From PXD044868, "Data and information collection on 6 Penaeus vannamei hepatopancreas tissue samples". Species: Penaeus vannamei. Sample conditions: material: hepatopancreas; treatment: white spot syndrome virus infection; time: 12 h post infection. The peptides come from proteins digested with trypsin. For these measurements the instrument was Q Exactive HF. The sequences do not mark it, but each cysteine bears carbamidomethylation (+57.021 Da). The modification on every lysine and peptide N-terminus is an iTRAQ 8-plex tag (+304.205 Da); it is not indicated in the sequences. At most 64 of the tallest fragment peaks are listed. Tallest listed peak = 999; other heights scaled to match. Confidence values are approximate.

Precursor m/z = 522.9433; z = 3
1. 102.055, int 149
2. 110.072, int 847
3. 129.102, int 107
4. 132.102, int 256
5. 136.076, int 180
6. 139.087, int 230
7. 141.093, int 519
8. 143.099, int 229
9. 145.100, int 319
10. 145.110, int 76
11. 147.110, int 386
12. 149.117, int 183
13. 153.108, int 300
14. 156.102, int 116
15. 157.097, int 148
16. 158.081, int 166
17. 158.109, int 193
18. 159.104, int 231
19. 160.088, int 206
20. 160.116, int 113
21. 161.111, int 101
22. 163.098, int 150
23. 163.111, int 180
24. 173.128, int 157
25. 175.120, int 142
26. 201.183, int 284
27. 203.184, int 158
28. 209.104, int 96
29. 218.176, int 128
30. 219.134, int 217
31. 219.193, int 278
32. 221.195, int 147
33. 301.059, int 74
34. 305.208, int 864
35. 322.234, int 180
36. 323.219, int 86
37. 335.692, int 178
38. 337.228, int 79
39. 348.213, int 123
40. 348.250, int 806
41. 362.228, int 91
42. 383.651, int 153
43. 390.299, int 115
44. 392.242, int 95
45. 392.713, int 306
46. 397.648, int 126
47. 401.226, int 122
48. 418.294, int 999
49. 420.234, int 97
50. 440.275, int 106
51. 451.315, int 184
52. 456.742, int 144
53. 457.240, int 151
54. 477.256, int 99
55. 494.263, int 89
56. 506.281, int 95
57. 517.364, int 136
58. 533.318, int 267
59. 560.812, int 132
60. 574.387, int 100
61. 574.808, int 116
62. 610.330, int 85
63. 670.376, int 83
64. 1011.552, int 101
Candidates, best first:
* LVGEGNHHAESI, firm
Modifications: only the fixed ones | Formula: C60[13C]7H107N20[15N]O22 | Theoretical neutral mass: 1565.8105 Da | Intensity explained: 24% | Cleavages seen: 8 of 11 | Measured neutral mass: 1565.808 Da | Specificity: one end was not made by the enzyme | Order not fixed by the main ion series: E4-H7
Assigned peaks: y1+ +I 132.102; y2+ +S 219.134; b1+ +L 418.294; b2+ +V 517.364; b3+ +G 574.387; b7+ 1011.552; b7++ 506.281; b8++ +H 574.808; b9++ +A 610.330; a1+ 390.299; Imm-E 102.055; Imm-H 110.072